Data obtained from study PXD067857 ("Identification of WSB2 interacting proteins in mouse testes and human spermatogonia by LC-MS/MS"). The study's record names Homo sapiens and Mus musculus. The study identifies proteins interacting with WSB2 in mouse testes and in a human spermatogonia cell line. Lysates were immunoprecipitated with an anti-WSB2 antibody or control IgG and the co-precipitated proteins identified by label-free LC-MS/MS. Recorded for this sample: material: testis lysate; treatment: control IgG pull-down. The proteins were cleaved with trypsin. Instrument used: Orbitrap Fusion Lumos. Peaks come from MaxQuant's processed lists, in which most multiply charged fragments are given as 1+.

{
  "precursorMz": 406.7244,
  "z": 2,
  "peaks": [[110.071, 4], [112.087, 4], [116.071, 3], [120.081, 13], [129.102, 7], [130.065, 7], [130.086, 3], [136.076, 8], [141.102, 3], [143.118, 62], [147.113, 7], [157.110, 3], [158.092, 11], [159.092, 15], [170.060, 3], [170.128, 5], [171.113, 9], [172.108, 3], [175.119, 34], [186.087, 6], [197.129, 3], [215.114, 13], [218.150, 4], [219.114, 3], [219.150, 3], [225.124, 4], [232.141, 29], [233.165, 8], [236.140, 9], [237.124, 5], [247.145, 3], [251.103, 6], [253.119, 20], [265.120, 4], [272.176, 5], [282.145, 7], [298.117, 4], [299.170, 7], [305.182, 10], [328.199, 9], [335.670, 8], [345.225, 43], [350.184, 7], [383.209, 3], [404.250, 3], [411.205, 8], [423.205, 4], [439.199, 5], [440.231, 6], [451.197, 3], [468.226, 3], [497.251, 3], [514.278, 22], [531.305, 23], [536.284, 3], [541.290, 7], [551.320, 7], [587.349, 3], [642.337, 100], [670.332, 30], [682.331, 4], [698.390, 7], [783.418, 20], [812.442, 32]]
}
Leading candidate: GLE(-h2o)WIGR (85%)
Modified residues: dehydration on E3
Molecular formula: C38H57N11O9
Calculated mass: 811.4341 Da
Precursor error: +0.2 ppm
Intensity explained: 62%
Bonds covered: 5 of 6
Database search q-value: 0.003
Labelled peaks: 642.337 y5, 143.118 a2, 345.225 y3, 175.119 y1, 812.442 precursor, 232.141 y2, 531.305 y4, 514.278 y4-NH3, 159.092 immonium W, 215.114 y2-NH3, 158.092 y1-NH3, 328.199 y3-NH3, 171.113 b2, 411.205 LE(-h2o)W internal, 282.145 b3, 440.231 a4, 112.087 immonium R-NH3, 298.117 E(-h2o)W internal, 225.124 LE(-h2o) internal, 468.226 b4, 197.129 LE(-h2o)-CO internal, 157.110 y1-H2O